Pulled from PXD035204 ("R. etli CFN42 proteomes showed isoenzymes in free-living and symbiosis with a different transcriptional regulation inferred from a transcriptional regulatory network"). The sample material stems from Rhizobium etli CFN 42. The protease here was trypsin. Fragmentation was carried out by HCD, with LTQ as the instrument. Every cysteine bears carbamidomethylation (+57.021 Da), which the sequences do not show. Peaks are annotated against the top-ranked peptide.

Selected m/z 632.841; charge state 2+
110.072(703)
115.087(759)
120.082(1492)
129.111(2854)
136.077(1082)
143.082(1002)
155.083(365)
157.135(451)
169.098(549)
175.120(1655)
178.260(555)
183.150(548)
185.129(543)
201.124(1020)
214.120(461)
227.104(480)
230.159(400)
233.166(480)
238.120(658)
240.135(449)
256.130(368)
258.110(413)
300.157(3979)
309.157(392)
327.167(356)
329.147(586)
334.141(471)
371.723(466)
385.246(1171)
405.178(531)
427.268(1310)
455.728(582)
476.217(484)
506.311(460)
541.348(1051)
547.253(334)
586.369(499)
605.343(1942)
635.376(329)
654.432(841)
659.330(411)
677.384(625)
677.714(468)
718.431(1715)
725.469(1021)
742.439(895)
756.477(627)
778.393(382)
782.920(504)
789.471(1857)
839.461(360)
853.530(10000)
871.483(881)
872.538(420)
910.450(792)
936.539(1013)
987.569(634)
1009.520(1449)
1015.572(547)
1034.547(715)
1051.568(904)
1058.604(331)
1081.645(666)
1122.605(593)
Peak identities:
- y5+, 605.343
- y7+, 789.471
- y6+, 718.431
- y1+, 175.120
- F immonium, 120.082
- y5-CH4SO+, 541.348
- y7-CH4SO+, 725.469
- y8+, 936.539
- b2+, 143.082
- y9+, 1051.568
- y6-CH4SO+, 654.432
- a2+, 115.087
- y9-NH3+, 1034.547
- y9-CH4SO+, 987.569
- y10+, 1122.605
- b4+, 329.147
- int. AADF, 405.178
- b5+, 476.217
- int. ADF, 334.141
- b3+, 214.120
- y8-CH4SO+, 872.538
- int. AAD, 258.110
- b6+, 547.253
- y10-CH4SO+, 1058.604
Matches:
#1 AAADFALGM(ox)LLR, 99%
PTMs: oxidation on M9 | Formula: C56H93N15O16S | Theoretical neutral mass: 1263.6645 Da | Backbone bonds with an ion: 7 of 11 | Neutral mass: 1263.667 Da | Order not shown by the fragments: G8-L11